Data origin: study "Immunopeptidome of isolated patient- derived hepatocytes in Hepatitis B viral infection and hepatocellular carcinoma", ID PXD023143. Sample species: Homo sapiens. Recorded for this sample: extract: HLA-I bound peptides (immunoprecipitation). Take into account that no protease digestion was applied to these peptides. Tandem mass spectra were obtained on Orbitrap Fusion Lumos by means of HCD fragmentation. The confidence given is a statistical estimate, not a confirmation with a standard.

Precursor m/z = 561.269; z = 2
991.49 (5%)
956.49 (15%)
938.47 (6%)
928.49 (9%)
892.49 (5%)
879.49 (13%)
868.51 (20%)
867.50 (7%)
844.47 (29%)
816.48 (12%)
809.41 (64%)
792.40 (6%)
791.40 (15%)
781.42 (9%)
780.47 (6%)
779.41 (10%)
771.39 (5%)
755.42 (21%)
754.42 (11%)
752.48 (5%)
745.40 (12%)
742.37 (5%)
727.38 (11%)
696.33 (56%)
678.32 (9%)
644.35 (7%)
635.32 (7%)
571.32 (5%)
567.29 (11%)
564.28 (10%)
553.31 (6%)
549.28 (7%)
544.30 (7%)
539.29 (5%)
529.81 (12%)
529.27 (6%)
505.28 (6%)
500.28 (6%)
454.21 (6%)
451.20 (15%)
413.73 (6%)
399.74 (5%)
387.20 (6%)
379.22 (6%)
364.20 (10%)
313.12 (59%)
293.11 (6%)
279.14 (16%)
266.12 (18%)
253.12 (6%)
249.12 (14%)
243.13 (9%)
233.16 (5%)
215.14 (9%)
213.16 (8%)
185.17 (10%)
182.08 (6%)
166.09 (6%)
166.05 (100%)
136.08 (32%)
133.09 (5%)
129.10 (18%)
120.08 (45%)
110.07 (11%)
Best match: HQTSLELFM[Oxidation] - 0.99
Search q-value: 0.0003
From protein: Argininosuccinate synthase (ASS1, P00966)
Measured neutral mass: 1120.523 Da
Residues whose order the peaks leave open: H1-Q2, T3-S4
Annotated peaks:
  110.07 imm. H
  120.08 imm. F
  166.05 y(1)
  215.14 int. LE-CO
  243.13 int. LE
  249.12 y(2)-CH4SO
  266.12 b(2)
  313.12 y(2)
  454.21 b(4)
  529.27 p-CH4SO^2
  539.29 a(5)
  549.28 b(5)-H2O
  567.29 b(5)
  678.32 b(6)-H2O
  696.33 b(6)
  781.42 a(7)
  791.40 b(7)-H2O
  809.41 b(7)
  928.49 a(8)
  938.47 b(8)-H2O
  956.49 b(8)